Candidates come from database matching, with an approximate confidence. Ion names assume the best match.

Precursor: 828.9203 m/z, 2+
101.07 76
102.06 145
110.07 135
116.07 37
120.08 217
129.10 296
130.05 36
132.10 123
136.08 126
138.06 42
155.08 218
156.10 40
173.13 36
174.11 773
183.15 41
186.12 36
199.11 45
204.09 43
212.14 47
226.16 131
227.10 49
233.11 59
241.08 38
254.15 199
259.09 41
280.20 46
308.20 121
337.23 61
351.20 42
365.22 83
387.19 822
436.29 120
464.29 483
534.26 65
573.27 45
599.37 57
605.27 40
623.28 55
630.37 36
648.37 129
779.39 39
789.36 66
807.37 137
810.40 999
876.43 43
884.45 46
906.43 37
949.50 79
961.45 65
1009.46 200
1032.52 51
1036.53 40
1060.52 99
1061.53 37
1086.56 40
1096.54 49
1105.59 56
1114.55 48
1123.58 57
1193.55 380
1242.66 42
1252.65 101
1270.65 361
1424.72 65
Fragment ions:
y2: 233.11
y4: 387.19
y5: 534.26
y10: 1009.46
y12: 1193.55
b3: 254.15
b4: 351.20
b5: 464.29
b7: 648.37
b12: 1123.58
b13: 1270.65
b15: 1424.72
b13-H2O: 1252.65
a2: 129.10
a3: 226.16
a5: 436.29
a13: 1242.66
int(GP): 155.08
int(PPI): 308.20
int(GPPI): 365.22
int(PSPGFS): 573.27
int(PGFSSF): 623.28
immonium F: 120.08
Possible peptides:
1) VGPPIPSPGFSSFPGVD (confidence 99%)
Mods: none
Cleavages seen: 7 of 16
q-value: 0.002
Source protein: Olfactomedin-4 (OLFM4, Q6UX06)
Residues whose order the peaks leave open: V1-P3, P6-S7, P8-S12, P14-G15, V16-D17

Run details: Derived from Homo sapiens. Sample details: genotype: wild type. Proteolytic digestion was not part of the sample preparation. Instrument used: Orbitrap Exploris 480.